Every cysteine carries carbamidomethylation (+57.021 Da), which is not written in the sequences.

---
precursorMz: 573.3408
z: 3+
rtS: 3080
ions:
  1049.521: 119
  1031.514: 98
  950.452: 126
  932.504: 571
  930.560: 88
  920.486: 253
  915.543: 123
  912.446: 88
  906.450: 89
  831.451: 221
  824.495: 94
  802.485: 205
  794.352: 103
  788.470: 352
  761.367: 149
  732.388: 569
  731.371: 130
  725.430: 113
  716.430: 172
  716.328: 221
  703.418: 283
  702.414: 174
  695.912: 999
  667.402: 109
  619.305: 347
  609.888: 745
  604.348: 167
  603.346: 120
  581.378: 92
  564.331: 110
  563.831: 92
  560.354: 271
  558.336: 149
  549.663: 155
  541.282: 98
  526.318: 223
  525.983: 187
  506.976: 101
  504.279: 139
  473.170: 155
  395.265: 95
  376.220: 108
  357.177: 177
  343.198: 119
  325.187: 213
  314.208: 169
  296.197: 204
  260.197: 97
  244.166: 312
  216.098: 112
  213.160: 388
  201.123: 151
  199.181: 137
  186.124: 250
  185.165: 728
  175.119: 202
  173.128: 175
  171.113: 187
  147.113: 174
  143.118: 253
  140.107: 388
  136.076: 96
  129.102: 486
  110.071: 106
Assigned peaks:
175.119  y1 +R
581.378  y5
560.354  y9^2
609.888  y10^2 +V
667.402  y11^2 +D
695.912  y12^2 +G
506.976  y13^3 +K
788.470  y14^2 +G
525.983  y14^3
549.663  y15^3 +A
526.318  y14^3 M+1
Suggested sequence: AAGKGDVPTK[Propionyl]RPPVLR 35%

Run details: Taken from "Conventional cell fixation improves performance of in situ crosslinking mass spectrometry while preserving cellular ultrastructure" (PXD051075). Species listed for the study: Escherichia coli and Homo sapiens. Experimental condition: strain: A549; material: cells; treatment: 4% formaldehyde fixation; dose: 1 mM labeling reagent; time: 30 min labeling; medium: Ham's F-12K with 10% FBS. Digestion: trypsin. The spectra come from Orbitrap Eclipse, and fragmentation was by HCD.